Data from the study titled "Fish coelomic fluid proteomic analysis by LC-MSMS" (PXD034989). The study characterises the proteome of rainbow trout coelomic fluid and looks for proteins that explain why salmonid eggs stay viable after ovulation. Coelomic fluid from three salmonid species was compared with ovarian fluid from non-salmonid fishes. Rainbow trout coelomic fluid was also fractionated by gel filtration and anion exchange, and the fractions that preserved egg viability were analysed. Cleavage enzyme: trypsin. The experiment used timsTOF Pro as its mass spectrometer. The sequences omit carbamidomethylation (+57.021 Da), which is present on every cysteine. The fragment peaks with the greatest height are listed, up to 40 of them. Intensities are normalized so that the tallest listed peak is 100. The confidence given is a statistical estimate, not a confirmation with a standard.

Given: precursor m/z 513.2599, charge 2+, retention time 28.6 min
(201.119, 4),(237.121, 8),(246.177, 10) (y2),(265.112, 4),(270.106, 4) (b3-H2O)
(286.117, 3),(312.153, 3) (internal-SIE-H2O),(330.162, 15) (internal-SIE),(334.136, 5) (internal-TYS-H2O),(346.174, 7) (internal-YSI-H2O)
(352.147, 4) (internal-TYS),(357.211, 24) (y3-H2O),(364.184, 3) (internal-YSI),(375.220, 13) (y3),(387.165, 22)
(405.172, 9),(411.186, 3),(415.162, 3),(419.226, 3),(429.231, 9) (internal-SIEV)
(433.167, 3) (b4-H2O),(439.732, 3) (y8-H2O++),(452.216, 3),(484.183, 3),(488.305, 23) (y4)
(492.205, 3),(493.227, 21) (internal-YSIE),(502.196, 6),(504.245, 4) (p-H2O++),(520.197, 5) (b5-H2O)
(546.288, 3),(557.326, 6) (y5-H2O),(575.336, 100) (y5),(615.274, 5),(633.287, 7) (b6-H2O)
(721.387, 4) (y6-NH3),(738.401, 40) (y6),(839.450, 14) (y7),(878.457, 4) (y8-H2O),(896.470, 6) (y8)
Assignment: EGTYSIEVK
Posterior probability: 99%
Next best: none close
Modified residues: none; Formula: C45H72N10O17; Theoretical neutral mass: 1024.5077 Da; Explained intensity: 80%; Bonds covered: 7 of 8; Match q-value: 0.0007; Protein match: Complement C3-like (LOC116042833, A0A8C9WYS2); Protein positions: 899-907; Order not shown by the fragments: V8-K9